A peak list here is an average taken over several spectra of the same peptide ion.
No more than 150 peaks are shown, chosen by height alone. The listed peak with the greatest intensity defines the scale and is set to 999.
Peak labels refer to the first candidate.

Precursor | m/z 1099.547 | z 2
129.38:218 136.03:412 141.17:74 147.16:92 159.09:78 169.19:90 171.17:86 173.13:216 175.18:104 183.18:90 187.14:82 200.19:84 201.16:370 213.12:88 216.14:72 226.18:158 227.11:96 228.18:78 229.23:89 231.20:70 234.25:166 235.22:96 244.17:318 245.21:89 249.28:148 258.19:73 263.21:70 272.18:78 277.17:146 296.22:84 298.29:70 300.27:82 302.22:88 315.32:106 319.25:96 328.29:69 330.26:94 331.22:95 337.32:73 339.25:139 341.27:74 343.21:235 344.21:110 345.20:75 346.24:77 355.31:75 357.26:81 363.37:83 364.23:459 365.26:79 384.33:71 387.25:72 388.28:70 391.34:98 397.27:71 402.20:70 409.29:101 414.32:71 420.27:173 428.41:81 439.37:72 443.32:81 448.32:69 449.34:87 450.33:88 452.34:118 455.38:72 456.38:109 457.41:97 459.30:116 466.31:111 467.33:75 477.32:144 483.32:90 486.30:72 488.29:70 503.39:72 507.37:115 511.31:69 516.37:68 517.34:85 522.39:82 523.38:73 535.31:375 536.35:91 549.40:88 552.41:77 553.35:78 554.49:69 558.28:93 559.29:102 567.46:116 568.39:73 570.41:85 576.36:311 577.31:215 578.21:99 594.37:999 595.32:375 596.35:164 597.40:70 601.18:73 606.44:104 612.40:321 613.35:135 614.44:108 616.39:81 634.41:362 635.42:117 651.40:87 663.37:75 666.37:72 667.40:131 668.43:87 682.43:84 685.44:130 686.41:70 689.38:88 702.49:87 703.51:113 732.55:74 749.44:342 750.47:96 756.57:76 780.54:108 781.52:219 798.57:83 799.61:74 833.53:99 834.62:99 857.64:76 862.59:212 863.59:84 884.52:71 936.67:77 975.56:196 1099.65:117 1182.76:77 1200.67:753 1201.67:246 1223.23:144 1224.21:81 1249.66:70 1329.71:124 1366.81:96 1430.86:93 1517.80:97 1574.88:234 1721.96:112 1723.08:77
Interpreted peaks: y11 = 1200.67, b3 = 364.23, imm. Y = 136.03, y5 = 535.31, b2 = 201.16, y6 = 634.41, y7 = 749.44, y11 isotope = 1201.67, y15 = 1574.88, a2 = 173.13, y8 = 862.59, y9 = 975.56, y4 = 420.27, y2 = 234.25, b4 = 477.32, y12 = 1329.71, y6 isotope = 635.42, b4-H2O = 459.30, y16 = 1721.96, b5-H2O = 606.44, y14 = 1517.80, y13 = 1430.86, y1 = 147.16, y5 isotope = 536.35, b2-H2O = 183.18, a4 = 449.34, y5-H2O = 517.34, y8 isotope = 863.59, y3 = 363.37, y6-H2O = 616.39, b3 isotope = 365.26, y10^2 = 552.41, y11-H2O = 1182.76, y16 isotope = 1723.08, b6-H2O = 663.37, y2-H2O = 216.14, y4-H2O = 402.20
Possible peptides:
- TVYLFGSTEPQLLDVN(+0.98)GESK, very strong
Molecular formula: C98H152N22O35
Calculated monoisotopic mass: 2197.0790 Da
Matched intensity: 35%
Backbone bonds with an ion: 18 of 19
Order taken from the database: T1-V2

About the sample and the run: Organism of origin: Zea mays. MS2 fragmentation method: HCD. The fragment scans are low resolution (about ±0.5 m/z).